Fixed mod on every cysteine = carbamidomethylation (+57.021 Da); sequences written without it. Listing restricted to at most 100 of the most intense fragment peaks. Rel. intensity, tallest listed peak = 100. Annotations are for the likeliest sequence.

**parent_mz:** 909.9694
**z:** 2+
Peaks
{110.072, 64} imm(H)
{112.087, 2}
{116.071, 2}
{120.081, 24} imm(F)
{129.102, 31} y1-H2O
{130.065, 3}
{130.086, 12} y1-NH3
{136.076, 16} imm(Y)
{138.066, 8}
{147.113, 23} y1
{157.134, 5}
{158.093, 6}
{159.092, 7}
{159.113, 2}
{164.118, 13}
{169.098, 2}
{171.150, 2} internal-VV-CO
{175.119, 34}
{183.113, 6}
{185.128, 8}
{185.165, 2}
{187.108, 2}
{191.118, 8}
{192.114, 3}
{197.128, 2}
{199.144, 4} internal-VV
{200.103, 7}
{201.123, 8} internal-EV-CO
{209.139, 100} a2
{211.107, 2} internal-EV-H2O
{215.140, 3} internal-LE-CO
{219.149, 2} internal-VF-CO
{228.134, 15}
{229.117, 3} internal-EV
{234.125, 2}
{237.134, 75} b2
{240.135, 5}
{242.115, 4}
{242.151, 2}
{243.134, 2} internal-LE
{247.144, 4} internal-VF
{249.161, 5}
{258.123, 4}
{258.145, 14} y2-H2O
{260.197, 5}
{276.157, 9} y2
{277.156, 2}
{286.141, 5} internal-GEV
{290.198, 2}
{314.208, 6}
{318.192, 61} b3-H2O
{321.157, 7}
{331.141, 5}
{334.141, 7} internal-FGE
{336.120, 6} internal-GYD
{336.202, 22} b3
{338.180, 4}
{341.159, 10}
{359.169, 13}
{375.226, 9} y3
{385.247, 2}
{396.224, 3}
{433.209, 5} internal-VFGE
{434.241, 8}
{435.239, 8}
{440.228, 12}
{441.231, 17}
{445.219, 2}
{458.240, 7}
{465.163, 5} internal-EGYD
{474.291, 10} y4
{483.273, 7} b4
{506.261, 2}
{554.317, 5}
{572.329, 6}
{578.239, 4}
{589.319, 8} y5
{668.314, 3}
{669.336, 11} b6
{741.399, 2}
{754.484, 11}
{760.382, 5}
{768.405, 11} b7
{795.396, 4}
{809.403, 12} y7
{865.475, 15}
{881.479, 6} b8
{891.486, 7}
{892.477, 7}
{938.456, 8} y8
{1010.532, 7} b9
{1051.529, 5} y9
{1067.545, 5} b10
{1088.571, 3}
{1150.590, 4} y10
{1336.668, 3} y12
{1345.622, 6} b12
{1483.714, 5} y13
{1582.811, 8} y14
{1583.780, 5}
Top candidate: HVVFGEVLEGYDVVEK
Est. probability: 99%
Molecular formula: C84H127N19O26
Calculated monoisotopic mass: 1817.9200 Da
Mass error: +2.4 ppm
Share of listed intensity explained: 64%
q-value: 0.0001
Protein: Peptidyl-prolyl cis-trans isomerase B (cpr2, Q7S7Z6)
Taxon: Neurospora crassa
Order not fixed by the main ion series: H1-V2, G5-E6

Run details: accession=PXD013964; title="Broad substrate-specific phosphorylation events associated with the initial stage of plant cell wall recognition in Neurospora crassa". The sample was prepared from Neurospora crassa. Sample conditions: strain: FGSC 2489; genotype: wild type; medium: Vogel's salts, pre-grown on 2% sucrose; treatment: glucomannodextrins; dose: 2 mM; time: 2 minute. Digestion: trypsin. Mass spectrometer: Q Exactive.